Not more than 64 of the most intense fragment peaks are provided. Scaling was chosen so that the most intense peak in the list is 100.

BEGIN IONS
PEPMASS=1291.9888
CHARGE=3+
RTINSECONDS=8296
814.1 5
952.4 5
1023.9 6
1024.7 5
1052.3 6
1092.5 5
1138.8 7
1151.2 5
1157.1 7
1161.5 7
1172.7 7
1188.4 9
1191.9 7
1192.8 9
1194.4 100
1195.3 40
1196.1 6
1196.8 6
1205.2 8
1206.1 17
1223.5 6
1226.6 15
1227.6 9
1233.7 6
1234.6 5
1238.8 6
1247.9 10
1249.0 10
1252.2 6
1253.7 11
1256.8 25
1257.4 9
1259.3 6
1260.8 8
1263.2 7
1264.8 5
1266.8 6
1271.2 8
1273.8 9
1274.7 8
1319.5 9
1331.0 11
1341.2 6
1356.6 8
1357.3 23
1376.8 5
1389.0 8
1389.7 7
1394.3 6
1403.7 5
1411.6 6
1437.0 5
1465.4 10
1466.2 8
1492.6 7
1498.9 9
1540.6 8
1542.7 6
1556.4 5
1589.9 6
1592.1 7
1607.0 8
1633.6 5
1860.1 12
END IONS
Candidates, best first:
1. [TMTpro]-DIENQYETQITQIEHEVSSSGQEVQSSAK[TMTpro] as its M+1 isotope | less likely, 25%
2. none of these | more likely than not, 75%
Observed mass: 3872.945 Da (M+1 peak)
Ions assigned: [(1138.8, "b16^2"), (1188.4, "b17^2"), (1196.8, "b7"), (1403.7, "y23^2"), (1498.9, "y12")]

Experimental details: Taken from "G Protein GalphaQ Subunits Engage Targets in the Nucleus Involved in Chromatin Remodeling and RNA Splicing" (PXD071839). Sample source (organism): Homo sapiens. Conditions of this sample: strain: HEK293A; material: cells; extract: streptavidin pulldown of biotinylated proteins; multiplexed conditions: Galphaq(Q209L)-TurboID, Galphaq(wild type)-TurboID, TurboID-CaaX control. The peptides come from proteins digested with trypsin. The instrument in this experiment was Orbitrap Fusion; ions were fragmented by CID. Fragment masses are of low resolution, good to about 0.5 m/z.